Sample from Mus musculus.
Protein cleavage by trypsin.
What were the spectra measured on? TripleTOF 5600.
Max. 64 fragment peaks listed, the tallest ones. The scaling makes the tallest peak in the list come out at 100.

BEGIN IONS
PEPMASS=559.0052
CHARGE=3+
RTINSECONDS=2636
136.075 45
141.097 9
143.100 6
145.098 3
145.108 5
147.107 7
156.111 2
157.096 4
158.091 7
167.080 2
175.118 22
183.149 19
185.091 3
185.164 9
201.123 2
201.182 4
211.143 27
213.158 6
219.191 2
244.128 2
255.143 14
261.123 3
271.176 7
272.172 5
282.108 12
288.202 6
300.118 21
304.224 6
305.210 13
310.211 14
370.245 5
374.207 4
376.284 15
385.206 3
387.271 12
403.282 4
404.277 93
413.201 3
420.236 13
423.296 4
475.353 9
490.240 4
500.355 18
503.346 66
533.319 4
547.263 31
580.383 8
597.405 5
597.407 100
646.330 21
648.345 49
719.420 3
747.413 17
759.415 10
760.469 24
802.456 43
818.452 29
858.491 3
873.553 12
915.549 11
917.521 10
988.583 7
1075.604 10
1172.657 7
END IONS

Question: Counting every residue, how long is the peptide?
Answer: A total of 12 residues.

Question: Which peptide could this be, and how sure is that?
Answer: (itraq8)-VVPSDLYPLVLR
Confidence: 0.99

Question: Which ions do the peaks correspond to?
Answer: imm. Y (136.08), internal PS-CO (157.10), y1-NH3 (158.09), internal PS-H2O (167.08), y1 (175.12), internal PL-CO (183.15), internal PS (185.09), internal LV-CO (185.16), internal PL (211.14), internal LV (213.16), internal YP (261.12), y2-NH3 (271.18), internal PSD-H2O (282.11), y2 (288.20), internal PSD (300.12), tag ion (305.21), internal PLV (310.21), y3-NH3 (370.25), internal LYP (374.21), a1 (376.28), y3 (387.27), b1 (404.28), internal PSDL (413.20), internal PLVL (423.30), a2 (475.35), y4 (500.36), b2 (503.35), y5-NH3 (580.38), y5 (597.41), y6 (760.47), b5 (802.46), y7 (873.55), b6 (915.55), y8 (988.58), y9 (1075.60), y10 (1172.66)
Further peaks fit a co-eluting peptide: (itraq8)-DLDVAVLVGSMPR (3+, m/z 559.31): y2 (272.17), y4 (490.24), b2 (533.32), y5 (547.26), y6 (646.33), b3 (648.35), b4 (747.41), y7 (759.42), b5 (818.45), b6 (917.52)